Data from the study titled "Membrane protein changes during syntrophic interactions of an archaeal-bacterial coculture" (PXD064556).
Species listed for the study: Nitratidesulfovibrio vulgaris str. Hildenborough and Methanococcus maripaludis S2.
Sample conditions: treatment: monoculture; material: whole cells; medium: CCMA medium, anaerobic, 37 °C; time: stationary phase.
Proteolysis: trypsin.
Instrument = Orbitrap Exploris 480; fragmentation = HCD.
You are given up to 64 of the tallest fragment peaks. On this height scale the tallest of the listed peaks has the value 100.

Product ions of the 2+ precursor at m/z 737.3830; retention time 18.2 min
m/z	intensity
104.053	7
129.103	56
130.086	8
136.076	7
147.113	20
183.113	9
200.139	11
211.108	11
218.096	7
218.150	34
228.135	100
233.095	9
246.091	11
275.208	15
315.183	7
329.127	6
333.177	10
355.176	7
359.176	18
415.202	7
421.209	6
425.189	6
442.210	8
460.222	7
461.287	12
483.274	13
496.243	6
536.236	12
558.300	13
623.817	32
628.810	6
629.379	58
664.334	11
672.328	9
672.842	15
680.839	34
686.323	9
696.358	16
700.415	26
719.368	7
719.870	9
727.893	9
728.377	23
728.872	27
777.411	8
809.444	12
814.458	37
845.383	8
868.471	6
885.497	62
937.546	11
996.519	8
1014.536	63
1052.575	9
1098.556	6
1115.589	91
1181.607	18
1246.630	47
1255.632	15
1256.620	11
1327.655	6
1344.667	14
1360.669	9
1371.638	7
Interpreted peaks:
147.113  y1+ +K
275.208  y2+ +K
461.287  y3+ +W
629.379  y5+ +PA
700.415  y6+ +A
814.458  y7+ +N
885.497  y8+ +A
1014.536  y9+ +E
1115.589  y10+ +T
558.300  y10++
1246.630  y11+ +M
623.817  y11++
1360.669  y12+ +N
680.839  y12++
228.135  b2+ +IN
359.176  b3+ +M
460.222  b4+ +T
845.383  b8+
1327.655  b12+
664.334  b12++
129.103  y1-H2O+
130.086  y1-NH3+
868.471  y8-NH3+
996.519  y9-H2O+
1098.556  y10-NH3+
672.328  y12-NH3++
211.108  b2-NH3+
442.210  b4-H2O+
200.139  a2+
728.377  precursor-H2O++
728.872  precursor-NH3++
218.096  internal NM-CO
233.095  internal MT
246.091  internal NM
315.183  internal WK
355.176  internal PAW
483.274  internal PAWK
104.053  M immonium
Possible sequences:
* INMTEANAPAWKK (0.99)
PTMs: none; Error: +4.7 ppm; Bonds covered: 11 of 12; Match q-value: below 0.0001; Measured neutral mass: 1472.751 Da; Order not shown by the fragments: P9-A10